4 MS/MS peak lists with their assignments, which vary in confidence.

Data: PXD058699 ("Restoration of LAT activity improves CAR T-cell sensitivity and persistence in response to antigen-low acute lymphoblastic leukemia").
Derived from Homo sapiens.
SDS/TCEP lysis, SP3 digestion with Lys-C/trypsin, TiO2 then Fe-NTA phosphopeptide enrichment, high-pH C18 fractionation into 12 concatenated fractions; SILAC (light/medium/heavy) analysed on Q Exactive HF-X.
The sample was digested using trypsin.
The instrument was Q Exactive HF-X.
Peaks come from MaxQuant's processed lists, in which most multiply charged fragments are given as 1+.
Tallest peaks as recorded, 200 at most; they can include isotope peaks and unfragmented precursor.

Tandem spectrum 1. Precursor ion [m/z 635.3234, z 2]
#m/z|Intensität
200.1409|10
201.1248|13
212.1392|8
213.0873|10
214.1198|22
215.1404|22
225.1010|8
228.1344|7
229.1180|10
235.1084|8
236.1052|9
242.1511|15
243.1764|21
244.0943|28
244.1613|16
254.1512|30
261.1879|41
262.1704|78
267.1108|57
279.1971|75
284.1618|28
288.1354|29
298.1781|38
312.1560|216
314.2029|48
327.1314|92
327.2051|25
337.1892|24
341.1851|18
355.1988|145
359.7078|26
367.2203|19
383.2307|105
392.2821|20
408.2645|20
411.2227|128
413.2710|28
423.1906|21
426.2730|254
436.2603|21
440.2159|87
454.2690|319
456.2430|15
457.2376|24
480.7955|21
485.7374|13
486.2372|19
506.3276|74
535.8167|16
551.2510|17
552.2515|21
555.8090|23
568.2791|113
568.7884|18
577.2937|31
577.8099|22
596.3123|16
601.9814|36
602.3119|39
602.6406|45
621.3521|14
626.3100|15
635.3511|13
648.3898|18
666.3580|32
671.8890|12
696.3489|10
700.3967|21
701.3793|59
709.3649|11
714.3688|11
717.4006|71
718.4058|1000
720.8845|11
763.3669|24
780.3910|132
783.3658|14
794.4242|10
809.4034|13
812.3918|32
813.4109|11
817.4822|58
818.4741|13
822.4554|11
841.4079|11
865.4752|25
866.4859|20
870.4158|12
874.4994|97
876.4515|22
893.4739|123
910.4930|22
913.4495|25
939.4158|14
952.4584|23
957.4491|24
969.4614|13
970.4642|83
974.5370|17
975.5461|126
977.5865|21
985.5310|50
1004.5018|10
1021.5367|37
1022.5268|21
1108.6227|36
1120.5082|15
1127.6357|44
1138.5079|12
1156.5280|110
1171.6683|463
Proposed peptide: T[+79.9663]ITGVPDNIQK[+4.0251]
Estimated confidence: high, 95%
Modified residues: phosphorylation on T1 and a SILAC label on K11
Mass error: +0.6 ppm
Share of listed intensity explained: 55%
Cleavages seen: 8 of 10
Taxon: Homo sapiens
Labelled peaks: int(NI-CO) = 200.1409, int(PD) = 213.0873, int(IT) = 215.1404, int(NI) = 228.1344, int(IQ) = 242.1511, int(GVP) = 254.1512, y_2-H2O = 261.1879, y_2-NH3 = 262.1704, a_2 = 267.1108, y_2 = 279.1971, b_3-H3PO4 = 298.1781, int(VPD) = 312.1560, int(PDN) = 327.1314, b_4-H3PO4 = 355.1988, y_6 2+ = 359.7078, y_3 = 392.2821, int(PDNI) = 440.2159, b_5-H3PO4 = 454.2690, y_4 = 506.3276, y_10-H2O 2+ = 535.8167, b_5 = 552.2515, int(PDNIQ) = 568.2791, y_5 = 621.3521, b_7-H3PO4 = 666.3580, y_6-H2O = 700.3967, y_6-NH3 = 701.3793, y_6 = 718.4058, b_8-H3PO4 = 780.3910, y_7 = 817.4822, y_8 = 874.4994, b_9-H3PO4 = 893.4739, y_9 = 975.5461, b_10-H3PO4 = 1021.5367

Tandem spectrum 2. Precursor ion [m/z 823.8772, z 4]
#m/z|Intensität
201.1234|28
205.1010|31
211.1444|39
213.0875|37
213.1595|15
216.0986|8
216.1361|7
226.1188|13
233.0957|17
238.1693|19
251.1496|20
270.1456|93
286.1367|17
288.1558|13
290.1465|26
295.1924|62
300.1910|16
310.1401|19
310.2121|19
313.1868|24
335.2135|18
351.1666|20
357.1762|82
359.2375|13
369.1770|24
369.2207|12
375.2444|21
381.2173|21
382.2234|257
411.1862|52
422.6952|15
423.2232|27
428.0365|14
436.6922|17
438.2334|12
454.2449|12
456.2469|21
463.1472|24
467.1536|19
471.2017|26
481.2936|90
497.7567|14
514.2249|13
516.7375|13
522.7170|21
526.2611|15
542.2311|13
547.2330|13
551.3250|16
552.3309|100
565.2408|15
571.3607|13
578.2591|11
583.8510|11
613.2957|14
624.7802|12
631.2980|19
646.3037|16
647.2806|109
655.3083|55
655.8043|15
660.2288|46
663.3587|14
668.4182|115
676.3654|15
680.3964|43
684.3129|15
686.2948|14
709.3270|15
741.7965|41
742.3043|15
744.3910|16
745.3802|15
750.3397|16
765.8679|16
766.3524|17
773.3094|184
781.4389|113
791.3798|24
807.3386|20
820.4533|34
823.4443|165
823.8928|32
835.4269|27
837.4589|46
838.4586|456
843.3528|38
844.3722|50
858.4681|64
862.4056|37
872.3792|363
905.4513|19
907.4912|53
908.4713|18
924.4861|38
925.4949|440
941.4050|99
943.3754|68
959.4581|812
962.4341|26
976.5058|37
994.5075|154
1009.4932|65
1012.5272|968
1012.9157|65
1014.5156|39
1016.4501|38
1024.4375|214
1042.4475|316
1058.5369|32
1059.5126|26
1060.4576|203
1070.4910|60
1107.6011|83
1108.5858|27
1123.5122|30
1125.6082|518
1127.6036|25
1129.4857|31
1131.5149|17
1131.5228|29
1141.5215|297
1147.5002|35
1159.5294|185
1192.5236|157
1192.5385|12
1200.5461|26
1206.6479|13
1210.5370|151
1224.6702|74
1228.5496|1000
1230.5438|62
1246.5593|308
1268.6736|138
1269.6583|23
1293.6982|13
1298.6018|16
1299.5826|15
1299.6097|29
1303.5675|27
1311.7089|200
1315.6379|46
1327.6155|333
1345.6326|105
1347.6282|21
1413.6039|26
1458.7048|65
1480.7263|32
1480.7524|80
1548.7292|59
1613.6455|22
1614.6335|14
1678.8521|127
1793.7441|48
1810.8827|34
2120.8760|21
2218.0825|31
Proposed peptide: T[+79.9663]PSTPQSQHFYQMPTPDPLVPSKPMEDR as its M+1 isotope
Estimated confidence: low, 40%
Could also be: TPSTPQSQHFY[+79.9663]QMPTPDPLVPSKPMEDR as its M+1 isotope (very low, 20%); TPST[+79.9663]PQSQHFYQMPTPDPLVPSKPMEDR as its M+1 isotope (very low, 15%); TPS[+79.9663]TPQSQHFYQMPTPDPLVPSKPMEDR as its M+1 isotope (very low, 10%)
Same sequence; the site is what is uncertain.
Taxon: Homo sapiens
Labelled peaks (top candidate): y_2 = 290.1465, b_4-H3PO4 = 369.1770, y_7-H2O 2+ = 422.6952, b_4 = 467.1536, b_9 2+ = 522.7170, y_5 = 647.2806, b_12 2+ = 741.7965, b_12 2+ iso1 = 742.3043, b_13 2+ = 807.3386, y_7 = 862.4056, y_16 2+ = 905.4513, y_8 = 959.4581, y_9 = 1058.5369, y_11 = 1268.6736, y_13 = 1480.7524, b_13 = 1613.6455, y_15 = 1678.8521, b_15-H2O = 1793.7441, b_18 = 2120.8760

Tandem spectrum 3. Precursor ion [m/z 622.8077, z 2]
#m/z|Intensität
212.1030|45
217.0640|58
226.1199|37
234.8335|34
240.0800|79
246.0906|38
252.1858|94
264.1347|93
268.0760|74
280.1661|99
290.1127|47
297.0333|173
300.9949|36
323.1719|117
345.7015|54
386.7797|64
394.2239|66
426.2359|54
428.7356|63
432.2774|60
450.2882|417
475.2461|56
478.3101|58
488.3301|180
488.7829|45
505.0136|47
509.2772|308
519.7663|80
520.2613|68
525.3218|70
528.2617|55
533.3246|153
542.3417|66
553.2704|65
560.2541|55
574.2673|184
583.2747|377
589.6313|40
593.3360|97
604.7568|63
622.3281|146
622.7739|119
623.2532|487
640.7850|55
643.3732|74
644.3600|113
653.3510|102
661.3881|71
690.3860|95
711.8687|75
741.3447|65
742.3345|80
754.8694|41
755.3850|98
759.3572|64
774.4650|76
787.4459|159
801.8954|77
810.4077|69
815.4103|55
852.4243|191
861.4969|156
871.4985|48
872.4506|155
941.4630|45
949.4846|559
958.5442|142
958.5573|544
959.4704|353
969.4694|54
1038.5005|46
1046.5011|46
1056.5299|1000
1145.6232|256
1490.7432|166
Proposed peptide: STPSLQT[+79.9663]PTTK[+4.0251]
Estimated confidence: very high, 99%
Modified residues: phosphorylation on T7 and a SILAC label on K11
Mass error: +0.8 ppm
Share of listed intensity explained: 33%
Cleavages seen: 6 of 10
Taxon: Homo sapiens
Labelled peaks: y_2 = 252.1858, int(PSLQ) = 426.2359, y_4-H2O = 432.2774, y_4 = 450.2882, y_9-H2O 2+ = 519.7663, y_9-NH3 2+ = 520.2613, y_5-H3PO4 = 533.3246, y_6-H3PO4 = 661.3881, y_6-H2O = 741.3447, y_6-NH3 = 742.3345, y_6 = 759.3572, y_7-H3PO4 = 774.4650, y_8-H3PO4 = 861.4969, y_7 = 872.4506, y_8-H2O = 941.4630, y_9-H3PO4 = 958.5442, y_8 = 959.4704, y_9-H2O = 1038.5005, y_9 = 1056.5299

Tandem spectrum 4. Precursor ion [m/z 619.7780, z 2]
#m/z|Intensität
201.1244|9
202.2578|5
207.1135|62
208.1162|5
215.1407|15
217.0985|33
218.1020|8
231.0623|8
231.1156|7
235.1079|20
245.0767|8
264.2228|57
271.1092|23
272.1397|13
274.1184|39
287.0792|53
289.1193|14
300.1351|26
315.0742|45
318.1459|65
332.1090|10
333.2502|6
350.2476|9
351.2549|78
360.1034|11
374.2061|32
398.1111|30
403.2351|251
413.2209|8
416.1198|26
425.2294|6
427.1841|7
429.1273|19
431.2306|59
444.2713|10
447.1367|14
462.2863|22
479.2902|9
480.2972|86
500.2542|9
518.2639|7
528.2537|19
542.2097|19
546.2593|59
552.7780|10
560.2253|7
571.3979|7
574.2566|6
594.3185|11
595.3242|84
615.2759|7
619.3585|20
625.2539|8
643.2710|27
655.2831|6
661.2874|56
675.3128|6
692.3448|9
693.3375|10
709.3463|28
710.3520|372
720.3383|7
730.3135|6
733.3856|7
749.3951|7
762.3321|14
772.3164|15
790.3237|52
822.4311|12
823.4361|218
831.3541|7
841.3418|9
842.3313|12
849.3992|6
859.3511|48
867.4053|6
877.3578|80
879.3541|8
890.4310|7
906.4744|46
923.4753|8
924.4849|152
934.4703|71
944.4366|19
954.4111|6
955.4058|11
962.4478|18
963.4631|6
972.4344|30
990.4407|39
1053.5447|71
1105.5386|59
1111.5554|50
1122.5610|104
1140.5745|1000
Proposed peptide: S[+79.9663]FTLDDESLK[+4.0251]
Estimated confidence: very high, 99%
Modified residues: phosphorylation on S1 and a SILAC label on K10
Mass error: -0.2 ppm
Share of listed intensity explained: 45%
Cleavages seen: 7 of 9
Taxon: Homo sapiens
Labelled peaks: int(SL) = 201.1244, int(TL) = 215.1407, b_2-H3PO4 = 217.0985, b_2-H3PO4 iso1 = 218.1020, int(DD) = 231.0623, int(DE) = 245.0767, y_2 = 264.2228, a_2 = 287.0792, b_2 = 315.0742, b_3-H3PO4 = 318.1459, int(DES) = 332.1090, y_3 = 351.2549, int(DDE) = 360.1034, b_3-H2O = 398.1111, b_3 = 416.1198, b_4-H3PO4 = 431.2306, int(DDES) = 447.1367, y_4-H2O = 462.2863, y_4 = 480.2972, b_5-H3PO4 = 546.2593, y_5 = 595.3242, b_6-H3PO4 = 661.2874, y_6-H2O = 692.3448, y_6 = 710.3520, b_7-H3PO4 = 790.3237, y_7 = 823.4361, b_8-H3PO4 = 877.3578, y_8-H2O = 906.4744, y_8 = 924.4849, b_9-H3PO4 = 990.4407, y_9-H2O = 1053.5447